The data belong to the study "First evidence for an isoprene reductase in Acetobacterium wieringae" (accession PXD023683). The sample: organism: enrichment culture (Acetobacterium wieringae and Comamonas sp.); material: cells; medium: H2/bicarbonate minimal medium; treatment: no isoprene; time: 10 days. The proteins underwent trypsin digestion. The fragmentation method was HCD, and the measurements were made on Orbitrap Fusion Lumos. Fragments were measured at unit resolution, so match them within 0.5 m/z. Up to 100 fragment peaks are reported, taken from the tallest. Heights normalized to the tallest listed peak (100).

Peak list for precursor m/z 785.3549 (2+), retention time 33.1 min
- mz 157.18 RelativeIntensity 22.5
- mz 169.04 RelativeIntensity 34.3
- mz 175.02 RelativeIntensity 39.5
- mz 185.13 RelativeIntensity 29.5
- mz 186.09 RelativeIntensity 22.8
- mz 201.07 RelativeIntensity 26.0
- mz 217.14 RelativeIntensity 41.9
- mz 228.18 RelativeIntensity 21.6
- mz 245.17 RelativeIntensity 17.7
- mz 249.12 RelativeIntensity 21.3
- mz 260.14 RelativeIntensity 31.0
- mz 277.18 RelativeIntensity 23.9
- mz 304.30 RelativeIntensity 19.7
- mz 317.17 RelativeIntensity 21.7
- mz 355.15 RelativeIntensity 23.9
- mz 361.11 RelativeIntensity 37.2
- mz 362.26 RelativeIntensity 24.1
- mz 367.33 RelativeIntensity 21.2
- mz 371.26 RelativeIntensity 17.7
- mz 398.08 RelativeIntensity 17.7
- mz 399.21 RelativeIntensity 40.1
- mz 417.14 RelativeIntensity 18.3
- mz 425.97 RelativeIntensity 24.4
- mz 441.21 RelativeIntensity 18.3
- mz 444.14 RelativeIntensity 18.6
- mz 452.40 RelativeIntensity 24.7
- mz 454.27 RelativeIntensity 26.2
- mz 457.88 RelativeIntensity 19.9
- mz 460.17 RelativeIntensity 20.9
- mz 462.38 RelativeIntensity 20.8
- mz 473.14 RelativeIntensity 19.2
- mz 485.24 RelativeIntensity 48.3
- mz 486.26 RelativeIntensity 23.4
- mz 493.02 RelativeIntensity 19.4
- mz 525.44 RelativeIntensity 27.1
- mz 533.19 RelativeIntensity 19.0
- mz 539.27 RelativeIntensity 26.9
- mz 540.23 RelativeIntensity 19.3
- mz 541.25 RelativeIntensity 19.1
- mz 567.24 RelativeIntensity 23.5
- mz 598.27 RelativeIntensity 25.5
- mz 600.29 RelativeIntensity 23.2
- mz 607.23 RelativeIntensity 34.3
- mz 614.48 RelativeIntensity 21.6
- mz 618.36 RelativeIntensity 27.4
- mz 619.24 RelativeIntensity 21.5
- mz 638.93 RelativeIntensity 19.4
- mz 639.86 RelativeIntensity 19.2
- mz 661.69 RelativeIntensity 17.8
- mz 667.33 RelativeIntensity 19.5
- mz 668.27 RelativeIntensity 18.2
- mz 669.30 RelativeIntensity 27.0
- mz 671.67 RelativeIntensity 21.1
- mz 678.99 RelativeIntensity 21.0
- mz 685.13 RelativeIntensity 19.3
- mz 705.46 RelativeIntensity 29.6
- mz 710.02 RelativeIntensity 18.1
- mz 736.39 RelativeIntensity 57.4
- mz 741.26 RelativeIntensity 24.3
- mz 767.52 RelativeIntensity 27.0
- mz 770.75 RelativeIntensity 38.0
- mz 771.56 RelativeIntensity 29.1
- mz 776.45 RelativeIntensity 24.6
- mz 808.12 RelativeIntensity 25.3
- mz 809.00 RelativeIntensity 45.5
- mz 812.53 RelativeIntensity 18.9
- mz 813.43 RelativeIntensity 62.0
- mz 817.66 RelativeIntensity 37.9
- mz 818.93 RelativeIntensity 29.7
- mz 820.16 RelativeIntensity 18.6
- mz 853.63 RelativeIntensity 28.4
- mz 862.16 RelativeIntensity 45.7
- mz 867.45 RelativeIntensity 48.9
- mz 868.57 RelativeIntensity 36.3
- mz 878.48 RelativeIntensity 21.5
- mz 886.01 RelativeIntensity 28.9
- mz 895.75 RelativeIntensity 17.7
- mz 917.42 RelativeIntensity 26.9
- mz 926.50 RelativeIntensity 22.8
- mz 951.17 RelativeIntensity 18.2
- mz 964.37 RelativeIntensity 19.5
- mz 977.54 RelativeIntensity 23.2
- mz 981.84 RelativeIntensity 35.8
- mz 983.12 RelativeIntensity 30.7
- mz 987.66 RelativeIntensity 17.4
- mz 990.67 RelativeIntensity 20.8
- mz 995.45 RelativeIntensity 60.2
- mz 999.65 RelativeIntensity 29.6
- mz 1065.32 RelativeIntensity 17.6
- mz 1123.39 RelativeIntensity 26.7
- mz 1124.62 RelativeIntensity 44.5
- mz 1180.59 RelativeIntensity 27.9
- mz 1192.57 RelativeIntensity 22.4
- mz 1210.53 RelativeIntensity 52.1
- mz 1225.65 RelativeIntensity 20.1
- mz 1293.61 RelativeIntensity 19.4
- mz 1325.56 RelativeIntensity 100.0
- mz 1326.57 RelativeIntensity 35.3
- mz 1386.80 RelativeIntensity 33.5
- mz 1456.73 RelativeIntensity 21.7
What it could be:
#1 LMDSGAQMEFVADR, probability 99%
Elemental formula: C65H104N18O23S2 | Monoisotopic mass: 1568.6963 Da | Precursor mass error: -0.7 ppm | Backbone bonds with an ion: 11 of 13 | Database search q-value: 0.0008 | Measured neutral mass: 1568.695 Da
Peak assignments:
157.18	y1-H2O
175.02	y1
217.14	a2
245.17	b2
361.11	y3
460.17	y4
607.23	y5
736.39	y6
776.45	precursor-H2O++
867.45	y7
995.45	y8
1123.39	y10
1192.57	y11-H2O or b11-NH3
1210.53	y11
1325.56	y12
1326.57	y12 isotope
1456.73	y13